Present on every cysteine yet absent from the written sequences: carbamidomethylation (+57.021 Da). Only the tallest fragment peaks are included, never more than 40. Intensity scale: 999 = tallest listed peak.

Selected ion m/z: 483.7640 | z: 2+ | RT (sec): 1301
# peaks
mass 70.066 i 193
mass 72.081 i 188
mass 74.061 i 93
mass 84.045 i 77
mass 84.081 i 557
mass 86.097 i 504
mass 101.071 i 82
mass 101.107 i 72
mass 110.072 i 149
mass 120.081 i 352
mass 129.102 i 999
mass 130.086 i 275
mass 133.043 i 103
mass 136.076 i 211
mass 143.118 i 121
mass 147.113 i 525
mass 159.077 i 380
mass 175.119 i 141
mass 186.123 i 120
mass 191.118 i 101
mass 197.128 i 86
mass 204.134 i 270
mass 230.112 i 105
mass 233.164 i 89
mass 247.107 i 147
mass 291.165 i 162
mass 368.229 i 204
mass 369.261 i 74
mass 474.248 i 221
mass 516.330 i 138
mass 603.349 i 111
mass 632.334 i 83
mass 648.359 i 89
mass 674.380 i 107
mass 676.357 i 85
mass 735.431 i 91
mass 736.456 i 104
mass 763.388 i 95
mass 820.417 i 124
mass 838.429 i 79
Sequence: RVLFCSGK [almost certain, 99%]
Modifications: only the fixed ones
Formula: C42H71N13O11S
Calculated mass: 965.5117 Da
Error: +1.8 ppm
Measured neutral mass: 965.513 Da
What each peak is: 129.10 (y1-H2O); 84.08 (K-NH3 immonium); 147.11 (y1); 86.10 (L/I immonium); 120.08 (F immonium); 130.09 (y1-NH3); 204.13 (y2); 72.08 (V immonium); 291.17 (y3); 516.33 (b4); 820.42 (b7); 186.12 (y2-H2O); 133.04 (C(cam) immonium); 763.39 (b6); 676.36 (b5); 369.26 (b3); 101.11 (K immonium)

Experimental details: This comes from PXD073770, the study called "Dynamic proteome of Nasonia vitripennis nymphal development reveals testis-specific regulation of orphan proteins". The material is from Nasonia vitripennis. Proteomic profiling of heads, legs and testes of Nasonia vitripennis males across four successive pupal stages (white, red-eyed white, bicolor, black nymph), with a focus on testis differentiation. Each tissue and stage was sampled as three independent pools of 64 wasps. The digesting enzyme was trypsin. Instrument of acquisition: Q Exactive HF.